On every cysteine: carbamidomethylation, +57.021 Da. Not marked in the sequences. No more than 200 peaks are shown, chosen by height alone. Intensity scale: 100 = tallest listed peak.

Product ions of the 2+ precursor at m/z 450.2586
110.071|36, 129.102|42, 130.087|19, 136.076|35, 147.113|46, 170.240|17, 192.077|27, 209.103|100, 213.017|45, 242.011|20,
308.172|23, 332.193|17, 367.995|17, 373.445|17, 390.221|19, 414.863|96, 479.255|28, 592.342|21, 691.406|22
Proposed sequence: AHVIFGGAK
How sure: almost certain
Other contenders: none in contention
Precursor mass error: +0.2 ppm | Explained intensity: 55% | Cleavages seen: 5 of 8 | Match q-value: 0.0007
Annotation: 209.103 [b(2)], 147.113 [y(1)], 129.102 [y(1)-H2O], 110.071 [imm. H], 479.255 [y(5)], 308.172 [b(3)], 691.406 [y(7)], 592.342 [y(6)], 130.087 [y(1)-NH3], 332.193 [y(4)]

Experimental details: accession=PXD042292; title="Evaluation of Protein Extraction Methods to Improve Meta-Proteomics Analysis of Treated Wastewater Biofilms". Proteins were proteolysed with trypsin. Acquired on Q Exactive HF.